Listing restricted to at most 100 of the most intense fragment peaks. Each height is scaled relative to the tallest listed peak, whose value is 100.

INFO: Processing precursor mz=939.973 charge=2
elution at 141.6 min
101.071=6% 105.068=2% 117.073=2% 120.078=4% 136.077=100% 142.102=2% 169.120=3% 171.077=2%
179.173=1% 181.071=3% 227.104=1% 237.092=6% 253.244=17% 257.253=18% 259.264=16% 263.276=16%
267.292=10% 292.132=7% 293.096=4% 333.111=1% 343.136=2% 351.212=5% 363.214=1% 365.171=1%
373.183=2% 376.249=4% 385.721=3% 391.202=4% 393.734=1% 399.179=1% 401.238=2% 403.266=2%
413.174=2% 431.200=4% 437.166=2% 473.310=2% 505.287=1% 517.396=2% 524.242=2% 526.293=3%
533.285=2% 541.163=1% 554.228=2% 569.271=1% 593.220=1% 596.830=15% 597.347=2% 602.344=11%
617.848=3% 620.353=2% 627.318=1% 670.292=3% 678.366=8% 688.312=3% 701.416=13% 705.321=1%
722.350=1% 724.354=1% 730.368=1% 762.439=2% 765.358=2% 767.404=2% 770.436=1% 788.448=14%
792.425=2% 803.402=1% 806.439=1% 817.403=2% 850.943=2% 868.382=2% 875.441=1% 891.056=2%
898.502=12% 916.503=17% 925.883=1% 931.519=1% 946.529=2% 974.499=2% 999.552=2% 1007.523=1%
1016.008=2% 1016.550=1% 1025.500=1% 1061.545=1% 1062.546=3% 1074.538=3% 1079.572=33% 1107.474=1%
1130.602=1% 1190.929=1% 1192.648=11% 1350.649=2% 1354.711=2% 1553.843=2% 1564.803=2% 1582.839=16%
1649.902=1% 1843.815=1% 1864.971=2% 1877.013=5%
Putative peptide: [TMTpro]-APEVSQYIYQVYD
P(correct): 0.99
Molecular formula: C81[13C]7H128N16[15N]2O27 | Bond coverage: 10 of 12 | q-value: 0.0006 | Observed mass: 1877.931 Da | Order taken from the database: Q10-V11, Y12-D13
Peaks accounted for:
- 101.071: Q immonium
- 136.077: Y immonium
- 227.104: int. PE
- 376.249: b1
- 473.310: b2
- 524.242: y4
- 602.344: b3
- 701.416: b4
- 770.436: b5-H2O
- 788.448: b5
- 898.502: b6-H2O
- 916.503: b6
- 1061.545: b7-H2O
- 1062.546: b7-NH3
- 1079.572: b7
- 1192.648: b8
- 1564.803: b11-H2O
- 1582.839: b11

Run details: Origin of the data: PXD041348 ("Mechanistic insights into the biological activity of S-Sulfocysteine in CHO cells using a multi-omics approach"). Species: Cricetulus griseus. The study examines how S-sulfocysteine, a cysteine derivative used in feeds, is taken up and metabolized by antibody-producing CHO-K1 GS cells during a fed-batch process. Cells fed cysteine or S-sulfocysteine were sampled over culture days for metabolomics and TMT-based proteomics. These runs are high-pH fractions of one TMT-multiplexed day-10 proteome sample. The sample: run type: fraction series; strain: CHO-K1 GS; material: cells; extract: tryptic peptides, high pH reversed-phase fraction; fraction: fraction 2. Enzymatic digestion was performed using trypsin. Data acquired on timsTOF Pro.